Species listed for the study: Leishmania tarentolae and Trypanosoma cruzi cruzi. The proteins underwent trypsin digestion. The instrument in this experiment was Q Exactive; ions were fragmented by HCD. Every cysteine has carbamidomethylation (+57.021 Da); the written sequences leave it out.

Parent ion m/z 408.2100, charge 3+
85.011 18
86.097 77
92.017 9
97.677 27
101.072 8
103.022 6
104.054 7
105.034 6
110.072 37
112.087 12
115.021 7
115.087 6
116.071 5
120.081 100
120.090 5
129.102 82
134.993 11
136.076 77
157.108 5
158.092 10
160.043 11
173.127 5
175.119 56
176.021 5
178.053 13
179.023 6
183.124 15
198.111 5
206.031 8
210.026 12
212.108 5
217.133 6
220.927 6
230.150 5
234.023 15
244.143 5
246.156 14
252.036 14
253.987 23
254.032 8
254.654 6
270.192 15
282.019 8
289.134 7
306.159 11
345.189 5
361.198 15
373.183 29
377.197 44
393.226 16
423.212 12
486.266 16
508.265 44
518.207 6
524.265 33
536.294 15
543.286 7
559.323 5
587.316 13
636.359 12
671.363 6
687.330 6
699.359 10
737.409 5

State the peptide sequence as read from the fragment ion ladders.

The precursor ion (m/z 408.2100, charge 3+) has a neutral mass of 1221.608 Da.

Start at 19.018 (water plus a proton) and follow the y series from the C-terminus:
y1 175.119: +156.101 = R
y2 306.159: +131.040 = M
y3 377.197: +71.038 = A
y4 524.265: +147.068 = F
y5 687.330: +163.065 = Y
Delta (MH+ - last y): 535.29 = a stretch of undetermined residues

The b series goes from the N-terminus, and its starting value is a proton (1.007):
b ion 423.212: +422.205 = a stretch of undetermined residues
b ion 536.294: +113.082 = L/I
b ion 699.359: +163.065 = Y

Reading, N- to C-terminus: <gap 422.205>LYFAMR (unresolved stretches are given as masses). Any L could be I.

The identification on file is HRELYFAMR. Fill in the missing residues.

422.205 Da is HRE, whose residues add up to 422.203.
Peptide mass: 1221.608 Da (calculated).

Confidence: firm, 99%
Annotation:
120.081 imm. F
86.097 imm. L/I
136.076 imm. Y
175.119 y1
377.197 y3
110.072 imm. H
524.265 y4
536.294 b4
423.212 b3
112.087 imm. R-NH3
306.159 y2
158.092 y1-NH3
699.359 b5
289.134 y2-NH3
543.286 y8 2+
104.054 imm. M
671.363 a5
687.330 y5
212.108 b3 2+
157.108 y1-H2O